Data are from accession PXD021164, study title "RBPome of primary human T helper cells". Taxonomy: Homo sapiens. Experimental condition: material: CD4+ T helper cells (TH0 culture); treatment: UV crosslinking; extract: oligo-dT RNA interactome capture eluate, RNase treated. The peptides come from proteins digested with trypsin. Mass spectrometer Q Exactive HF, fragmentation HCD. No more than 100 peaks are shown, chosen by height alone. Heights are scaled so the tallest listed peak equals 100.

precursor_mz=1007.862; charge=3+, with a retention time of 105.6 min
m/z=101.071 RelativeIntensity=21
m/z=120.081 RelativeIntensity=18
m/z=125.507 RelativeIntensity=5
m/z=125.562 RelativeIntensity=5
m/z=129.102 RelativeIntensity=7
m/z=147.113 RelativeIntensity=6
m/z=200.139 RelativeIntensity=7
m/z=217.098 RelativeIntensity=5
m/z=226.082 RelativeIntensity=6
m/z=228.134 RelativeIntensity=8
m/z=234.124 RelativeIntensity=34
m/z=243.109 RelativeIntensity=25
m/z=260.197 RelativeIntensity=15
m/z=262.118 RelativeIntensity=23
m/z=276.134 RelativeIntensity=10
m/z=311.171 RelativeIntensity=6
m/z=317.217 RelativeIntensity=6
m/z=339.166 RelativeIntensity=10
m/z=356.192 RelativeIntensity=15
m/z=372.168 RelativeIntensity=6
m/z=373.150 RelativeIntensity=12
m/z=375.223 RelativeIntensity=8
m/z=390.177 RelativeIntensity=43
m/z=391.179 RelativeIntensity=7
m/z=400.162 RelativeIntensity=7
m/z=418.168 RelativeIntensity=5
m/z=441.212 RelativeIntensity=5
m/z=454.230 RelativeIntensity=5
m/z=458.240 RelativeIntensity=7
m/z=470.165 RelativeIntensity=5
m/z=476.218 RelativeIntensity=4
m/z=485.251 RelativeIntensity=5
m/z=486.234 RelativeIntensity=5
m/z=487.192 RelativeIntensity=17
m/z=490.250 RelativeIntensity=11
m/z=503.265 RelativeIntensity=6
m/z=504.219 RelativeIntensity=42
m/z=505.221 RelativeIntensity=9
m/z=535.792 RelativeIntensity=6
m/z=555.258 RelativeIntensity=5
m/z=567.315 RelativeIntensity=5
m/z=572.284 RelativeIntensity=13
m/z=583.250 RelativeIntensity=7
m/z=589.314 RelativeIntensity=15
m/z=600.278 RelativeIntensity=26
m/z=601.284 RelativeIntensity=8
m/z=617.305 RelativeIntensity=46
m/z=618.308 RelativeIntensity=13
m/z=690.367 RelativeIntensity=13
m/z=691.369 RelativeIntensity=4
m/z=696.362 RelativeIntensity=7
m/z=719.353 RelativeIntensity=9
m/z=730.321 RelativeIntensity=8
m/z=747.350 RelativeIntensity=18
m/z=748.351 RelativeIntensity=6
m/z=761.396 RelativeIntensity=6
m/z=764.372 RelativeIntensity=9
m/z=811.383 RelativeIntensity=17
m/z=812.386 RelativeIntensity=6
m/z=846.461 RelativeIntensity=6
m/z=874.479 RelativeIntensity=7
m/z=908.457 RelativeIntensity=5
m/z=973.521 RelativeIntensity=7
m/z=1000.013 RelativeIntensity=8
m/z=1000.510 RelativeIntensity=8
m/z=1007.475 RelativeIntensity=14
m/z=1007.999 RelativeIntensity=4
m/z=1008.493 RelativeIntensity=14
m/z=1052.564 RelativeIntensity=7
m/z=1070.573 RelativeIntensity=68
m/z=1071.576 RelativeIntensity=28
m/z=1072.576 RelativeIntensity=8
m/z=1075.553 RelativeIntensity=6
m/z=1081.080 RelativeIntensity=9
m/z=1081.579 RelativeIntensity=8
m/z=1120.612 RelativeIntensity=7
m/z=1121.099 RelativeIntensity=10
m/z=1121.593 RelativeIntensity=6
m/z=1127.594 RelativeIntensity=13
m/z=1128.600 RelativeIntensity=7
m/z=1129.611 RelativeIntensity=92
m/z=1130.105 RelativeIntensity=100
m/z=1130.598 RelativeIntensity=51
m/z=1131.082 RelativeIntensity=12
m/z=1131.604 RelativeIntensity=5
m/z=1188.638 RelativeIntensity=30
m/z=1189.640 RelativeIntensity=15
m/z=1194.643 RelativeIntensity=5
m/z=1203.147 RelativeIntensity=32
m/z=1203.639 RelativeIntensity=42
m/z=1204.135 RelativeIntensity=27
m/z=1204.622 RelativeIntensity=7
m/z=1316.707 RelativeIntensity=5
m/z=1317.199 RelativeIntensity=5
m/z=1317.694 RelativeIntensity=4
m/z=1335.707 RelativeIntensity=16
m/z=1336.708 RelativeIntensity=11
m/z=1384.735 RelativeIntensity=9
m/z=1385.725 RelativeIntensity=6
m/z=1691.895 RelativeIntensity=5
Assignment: NFQNIFPPSATLH(cam)LSNIPPSVTVDDLK - 90%
Elemental formula: C137H213N35O42 | Theoretical neutral mass: 3020.5607 Da | Cleavages seen: 16 of 26 | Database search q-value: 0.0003 | Protein match: Polypyrimidine tract-binding protein 3 (PTBP3, O95758) | Position in protein: 466-492 | Species: Homo sapiens | Neutral mass: 3020.564 Da | Residues the ladder does not order: N1-F2, P8-L12, H13-L14, S15-I17, P19-V21
Ions assigned: 147.113 [y1], 260.197 [y2], 375.223 [y3], 490.250 [y4], 589.314 [y5], 690.367 [y6], 973.521 [y9], 1070.573 [y10], 535.792 [y10++], 1384.735 [y13], 1691.895 [y15], 846.461 [y15++], 1081.080 [y20++], 1129.611 [y21++], 1203.147 [y22++], 1316.707 [y24++], 262.118 [b2], 390.177 [b3], 504.219 [b4], 617.305 [b5], 764.372 [b6], 129.102 [y1-H2O], 572.284 [y5-NH3], 1052.564 [y10-H2O], 1120.612 [y21-H2O++], 1121.099 [y21-NH3++], 1194.643 [y22-NH3++], 372.168 [b3-H2O], 373.150 [b3-NH3], 487.192 [b4-NH3], 600.278 [b5-NH3], 747.350 [b6-NH3], 234.124 [a2], 200.139 [internal NI-CO], 228.134 [internal NI], 243.109 [internal QN], 276.134 [internal FQ], 356.192 [internal QNI], 454.230 [internal PPSAT], 503.265 [internal FQNI], 567.315 [internal PPSATL], 101.071 [imm(Q)], 120.081 [imm(F)], 391.179 [b3 13C], 505.221 [b4 13C], 601.284 [b5-NH3 13C], 618.308 [b5 13C], 691.369 [y6 13C], 748.351 [b6-NH3 13C], 1071.576 [y10 13C], 1072.576 [y10 13C2], 1081.579 [y20++ 13C], 1121.593 [y21-NH3++ 13C], 1130.105 [y21++ 13C], 1130.598 [y21++ 13C2], 1203.639 [y22++ 13C], 1204.135 [y22++ 13C2], 1317.199 [y24++ 13C], 1317.694 [y24++ 13C2]